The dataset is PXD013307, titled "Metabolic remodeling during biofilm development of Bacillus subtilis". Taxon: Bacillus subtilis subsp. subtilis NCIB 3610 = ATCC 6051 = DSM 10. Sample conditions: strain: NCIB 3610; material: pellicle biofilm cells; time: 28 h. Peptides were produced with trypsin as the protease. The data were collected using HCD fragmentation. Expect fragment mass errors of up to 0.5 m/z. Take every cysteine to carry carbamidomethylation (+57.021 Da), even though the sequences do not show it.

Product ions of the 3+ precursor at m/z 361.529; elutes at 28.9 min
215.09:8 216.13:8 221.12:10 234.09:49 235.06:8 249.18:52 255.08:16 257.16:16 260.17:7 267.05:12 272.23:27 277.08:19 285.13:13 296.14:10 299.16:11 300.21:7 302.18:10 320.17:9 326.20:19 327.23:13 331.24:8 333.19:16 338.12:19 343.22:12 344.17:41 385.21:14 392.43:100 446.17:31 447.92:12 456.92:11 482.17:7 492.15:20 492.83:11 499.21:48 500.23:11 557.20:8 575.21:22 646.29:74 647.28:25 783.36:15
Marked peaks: y3 +LPR at 385.21; y4 +N at 499.21; y5 +F at 646.29; y6 +H at 783.36; y6²⁺ at 392.43; y7²⁺ +E at 456.92; y8²⁺ +A at 492.15; y2-NH3 at 255.08; y4-NH3 at 482.17; y2 or a3 at 272.23; b8-H2O²⁺ or b8-NH3²⁺ at 446.17; y4 isotope at 500.23; y5 isotope at 647.28
Likeliest peptide: VAEHFNLPR
Conf.: 99%
Explained intensity: 48%
Bonds covered: 6 of 8
Observed mass: 1081.565 Da
Order taken from the database: L7-R9